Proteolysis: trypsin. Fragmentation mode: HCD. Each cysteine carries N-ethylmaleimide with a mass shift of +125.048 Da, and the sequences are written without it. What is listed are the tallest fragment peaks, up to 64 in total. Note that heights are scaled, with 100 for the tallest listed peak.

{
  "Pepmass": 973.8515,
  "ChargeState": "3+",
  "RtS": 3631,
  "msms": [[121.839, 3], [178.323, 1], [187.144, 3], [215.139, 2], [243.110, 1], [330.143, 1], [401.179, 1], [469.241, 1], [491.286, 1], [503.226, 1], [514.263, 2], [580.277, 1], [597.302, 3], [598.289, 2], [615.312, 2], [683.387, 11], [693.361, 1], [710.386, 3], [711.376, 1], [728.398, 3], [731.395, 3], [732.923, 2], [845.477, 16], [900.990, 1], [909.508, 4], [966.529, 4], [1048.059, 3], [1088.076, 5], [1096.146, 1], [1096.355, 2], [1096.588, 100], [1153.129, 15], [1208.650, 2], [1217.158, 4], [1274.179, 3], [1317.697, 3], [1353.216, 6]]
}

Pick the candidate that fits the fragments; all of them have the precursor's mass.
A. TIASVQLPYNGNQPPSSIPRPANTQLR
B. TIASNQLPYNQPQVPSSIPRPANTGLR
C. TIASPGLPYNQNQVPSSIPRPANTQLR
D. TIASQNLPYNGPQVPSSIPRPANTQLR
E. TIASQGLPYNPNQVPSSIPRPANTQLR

Answer: B

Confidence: 99%
Fragment assignments: 491.29 y9 2+ | 683.39 y13 2+ | 732.92 y14 2+ | 845.48 y16 2+ | 909.51 y17 2+ | 966.53 y18 2+ | 1048.06 y19 2+ | 1153.13 y21 2+ | 1217.16 y22 2+ | 1274.18 y23 2+ | 1317.70 y24 2+ | 1353.22 y25 2+ | 215.14 b2 | 615.31 b6 | 728.40 b7 | 1096.59 b20 2+ | 900.99 y17-NH3 2+ | 1208.65 y22-NH3 2+ | 469.24 b5-H2O | 597.30 b6-H2O | 598.29 b6-NH3 | 710.39 b7-H2O | 711.38 b7-NH3 | 1088.08 b20-NH3 2+ | 187.14 a2 | 243.11 internal NQ | 330.14 internal SNQ | 401.18 internal ASNQ | 503.23 internal PYNQ